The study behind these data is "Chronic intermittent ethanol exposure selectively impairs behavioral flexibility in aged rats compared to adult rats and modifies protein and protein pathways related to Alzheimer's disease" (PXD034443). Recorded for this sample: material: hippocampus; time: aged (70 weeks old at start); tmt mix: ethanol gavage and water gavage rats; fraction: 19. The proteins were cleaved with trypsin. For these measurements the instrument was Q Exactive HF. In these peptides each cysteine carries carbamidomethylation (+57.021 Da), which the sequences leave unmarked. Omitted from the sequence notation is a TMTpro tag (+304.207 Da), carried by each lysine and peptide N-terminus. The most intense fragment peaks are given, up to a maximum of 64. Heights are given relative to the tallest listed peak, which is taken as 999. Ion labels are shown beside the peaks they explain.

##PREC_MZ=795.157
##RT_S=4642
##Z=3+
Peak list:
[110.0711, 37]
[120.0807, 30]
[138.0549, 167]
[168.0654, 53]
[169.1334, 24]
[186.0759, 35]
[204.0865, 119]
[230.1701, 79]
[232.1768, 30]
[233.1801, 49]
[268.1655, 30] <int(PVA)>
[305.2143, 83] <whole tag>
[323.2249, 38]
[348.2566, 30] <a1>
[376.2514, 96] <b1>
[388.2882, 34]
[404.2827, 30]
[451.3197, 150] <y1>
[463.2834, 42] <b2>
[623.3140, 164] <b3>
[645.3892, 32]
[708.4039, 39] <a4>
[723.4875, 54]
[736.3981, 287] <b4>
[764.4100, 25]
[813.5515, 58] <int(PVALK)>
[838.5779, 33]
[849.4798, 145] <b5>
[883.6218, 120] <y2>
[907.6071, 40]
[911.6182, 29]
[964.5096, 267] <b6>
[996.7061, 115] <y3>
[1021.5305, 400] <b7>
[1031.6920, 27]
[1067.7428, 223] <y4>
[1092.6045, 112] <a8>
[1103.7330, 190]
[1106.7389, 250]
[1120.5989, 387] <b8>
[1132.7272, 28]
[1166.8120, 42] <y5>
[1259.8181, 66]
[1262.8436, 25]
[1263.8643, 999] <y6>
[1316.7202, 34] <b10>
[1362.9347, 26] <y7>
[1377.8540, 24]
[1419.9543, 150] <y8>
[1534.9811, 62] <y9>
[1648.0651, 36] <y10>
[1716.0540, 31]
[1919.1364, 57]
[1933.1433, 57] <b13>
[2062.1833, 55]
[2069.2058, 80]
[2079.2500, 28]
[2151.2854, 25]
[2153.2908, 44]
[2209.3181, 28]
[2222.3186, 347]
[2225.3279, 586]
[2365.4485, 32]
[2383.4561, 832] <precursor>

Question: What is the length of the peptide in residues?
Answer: The peptide is 14 residues long.

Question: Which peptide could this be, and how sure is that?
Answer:
  ASCLLDGVPVALKK - 99%

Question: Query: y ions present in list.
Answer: y1, y2, y3, y4, y5, y6, y7, y8, y9 and y10.

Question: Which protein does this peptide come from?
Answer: Serine/threonine-protein kinase Nek7 (Nek7, D3ZBE5), residues 51 to 64.